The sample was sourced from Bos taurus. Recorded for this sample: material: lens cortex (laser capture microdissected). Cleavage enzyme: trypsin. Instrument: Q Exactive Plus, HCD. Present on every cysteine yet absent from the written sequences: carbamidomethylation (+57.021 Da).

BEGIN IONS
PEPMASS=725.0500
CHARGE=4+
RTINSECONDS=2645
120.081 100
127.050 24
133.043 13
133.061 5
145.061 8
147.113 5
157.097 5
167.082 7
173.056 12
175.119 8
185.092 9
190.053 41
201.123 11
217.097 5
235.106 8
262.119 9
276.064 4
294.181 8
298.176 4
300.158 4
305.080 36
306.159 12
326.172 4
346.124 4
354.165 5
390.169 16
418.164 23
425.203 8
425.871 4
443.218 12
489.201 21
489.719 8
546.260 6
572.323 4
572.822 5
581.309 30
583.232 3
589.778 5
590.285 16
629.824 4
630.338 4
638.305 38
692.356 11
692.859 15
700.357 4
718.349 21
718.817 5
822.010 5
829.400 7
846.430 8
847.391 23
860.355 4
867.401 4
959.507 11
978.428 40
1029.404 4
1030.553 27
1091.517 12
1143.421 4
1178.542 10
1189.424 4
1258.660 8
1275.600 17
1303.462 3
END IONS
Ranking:
1. GDFNGQMHETTEDCPSIMEQFHMR - confident
Formula: C119H177N35O42S4 | Share of listed intensity explained: 52% | Bonds covered: 12 of 23 | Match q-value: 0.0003 | Source protein: Gamma-crystallin S (CRYGS, P06504) | Protein positions: 102-125 | Species: Bos taurus | Residues the ladder does not order: G1-D2, F3-N4, G5-C14
Peaks accounted for: 120.081 [immonium F], 133.043 [immonium C(cam)], 145.061 [a2+], 157.097 [internal PS-CO], 167.082 [internal PS-H2O], 173.056 [b2+], 175.119 [y1+], 185.092 [internal PS], 201.123 [internal SI], 262.119 [internal FN], 276.064 [internal DC], 298.176 [internal PSI], 306.159 [y2+], 346.124 [internal TED], 425.871 [y10+++], 443.218 [y3+], 489.719 [y7++], 546.260 [y8++], 589.778 [y9++], 590.285 [y4+], 638.305 [y10++], 718.349 [y5+], 822.010 [y20+++], 847.391 [y6+], 978.428 [y7+], 1091.517 [y8+], 1178.542 [y9+], 1275.600 [y10+]